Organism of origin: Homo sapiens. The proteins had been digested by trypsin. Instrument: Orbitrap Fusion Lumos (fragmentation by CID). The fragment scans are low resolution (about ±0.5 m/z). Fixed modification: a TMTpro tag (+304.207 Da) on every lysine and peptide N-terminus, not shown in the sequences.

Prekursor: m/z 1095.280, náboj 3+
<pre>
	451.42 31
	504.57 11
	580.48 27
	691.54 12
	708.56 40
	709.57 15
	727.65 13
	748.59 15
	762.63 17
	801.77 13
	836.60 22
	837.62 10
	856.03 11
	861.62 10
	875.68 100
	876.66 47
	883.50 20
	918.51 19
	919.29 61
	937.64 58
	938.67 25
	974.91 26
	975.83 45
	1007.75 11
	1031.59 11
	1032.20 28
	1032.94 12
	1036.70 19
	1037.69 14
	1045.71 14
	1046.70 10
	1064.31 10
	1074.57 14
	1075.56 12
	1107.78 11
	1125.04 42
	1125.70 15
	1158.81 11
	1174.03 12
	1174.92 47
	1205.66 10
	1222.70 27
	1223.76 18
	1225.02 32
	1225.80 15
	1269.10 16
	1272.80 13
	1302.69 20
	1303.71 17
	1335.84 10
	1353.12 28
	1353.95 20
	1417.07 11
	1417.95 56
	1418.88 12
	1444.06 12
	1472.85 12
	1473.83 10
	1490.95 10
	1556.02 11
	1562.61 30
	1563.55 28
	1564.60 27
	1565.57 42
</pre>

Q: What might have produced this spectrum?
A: SLSGLLPAQTSLEYALLDAVTQQEK
ID confidence: firm
Alternative assignments: nothing close

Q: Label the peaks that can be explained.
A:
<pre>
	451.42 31 y1
	504.57 11 ?
	580.48 27 y2
	691.54 12 y3-NH3
	708.56 40 y3
	709.57 15 y3+i
	727.65 13 ?
	748.59 15 ?
	762.63 17 b5
	801.77 13 b13²⁺
	836.60 22 y4
	837.62 10 y4+i
	856.03 11 ?
	861.62 10 ?
	875.68 100 b6
	876.66 47 b6+i
	883.50 20 ?
	918.51 19 b15²⁺
	919.29 61 ?
	937.64 58 y5
	938.67 25 y5+i
	974.91 26 ?
	975.83 45 ?
	1007.75 11 ?
	1031.59 11 b17²⁺
	1032.20 28 ?
	1032.94 12 ?
	1036.70 19 y6
	1037.69 14 y6+i
	1045.71 14 ?
	1046.70 10 ?
	1064.31 10 ?
	1074.57 14 ?
	1075.56 12 ?
	1107.78 11 y7
	1125.04 42 b19²⁺
	1125.70 15 ?
	1158.81 11 ?
	1174.03 12 ?
	1174.92 47 ?
	1205.66 10 ?
	1222.70 27 y8
	1223.76 18 y8+i
	1225.02 32 b21²⁺
	1225.80 15 ?
	1269.10 16 ?
	1272.80 13 b10
	1302.69 20 ?
	1303.71 17 ?
	1335.84 10 y9
	1353.12 28 b23²⁺
	1353.95 20 ?
	1417.07 11 ?
	1417.95 56 ?
	1418.88 12 ?
	1444.06 12 ?
	1472.85 12 b12
	1473.83 10 b12+i
	1490.95 10 ?
	1556.02 11 ?
	1562.61 30 ?
	1563.55 28 ?
	1564.60 27 ?
	1565.57 42 ?
</pre>